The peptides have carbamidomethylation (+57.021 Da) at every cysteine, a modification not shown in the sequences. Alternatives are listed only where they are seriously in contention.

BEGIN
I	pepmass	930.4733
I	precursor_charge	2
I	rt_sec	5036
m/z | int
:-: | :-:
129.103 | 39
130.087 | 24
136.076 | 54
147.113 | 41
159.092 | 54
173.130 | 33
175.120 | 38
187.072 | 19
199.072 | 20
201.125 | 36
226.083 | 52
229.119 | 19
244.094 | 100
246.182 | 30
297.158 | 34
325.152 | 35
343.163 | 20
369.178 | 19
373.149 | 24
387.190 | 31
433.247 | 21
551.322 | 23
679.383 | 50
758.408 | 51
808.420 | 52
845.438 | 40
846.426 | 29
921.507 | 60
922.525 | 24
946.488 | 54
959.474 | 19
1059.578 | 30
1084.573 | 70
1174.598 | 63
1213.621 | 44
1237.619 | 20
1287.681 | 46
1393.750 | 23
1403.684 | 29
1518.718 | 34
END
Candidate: SLGEWLDLTSPEVAAGSK
Posterior probability: 99%
PTMs: none
Monoisotopic mass: 1858.9313 Da
Precursor mass error: +0.4 ppm
Share of listed intensity explained: 39%
Backbone bonds with an ion: 10 of 17
Source protein: Letm1 RBD domain-containing protein (Esi_0069_0076, D8LRP1)
Position in protein: 414-431
Taxon: Ectocarpus siliculosus
What each peak is: 129.103 is y1-18 | 130.087 is y1-17 | 147.113 is y1 | 159.092 is imm(W) | 173.130 is a2 | 201.125 is b2 | 369.178 is b4-18 | 387.190 is b4 | 433.247 is y5 | 758.408 is y8 | 845.438 is y9 | 946.488 is y10 | 1059.578 is y11 | 1174.598 is y12 | 1287.681 is y13

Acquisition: Sample organism: Ectocarpus siliculosus. Experimental condition: strain: Ec32; material: histones from isolated nuclei; extract: acid-extracted histones, SDS-PAGE gel band, protease digest. The sample was digested using trypsin. These are HCD spectra acquired on Q Exactive HF-X.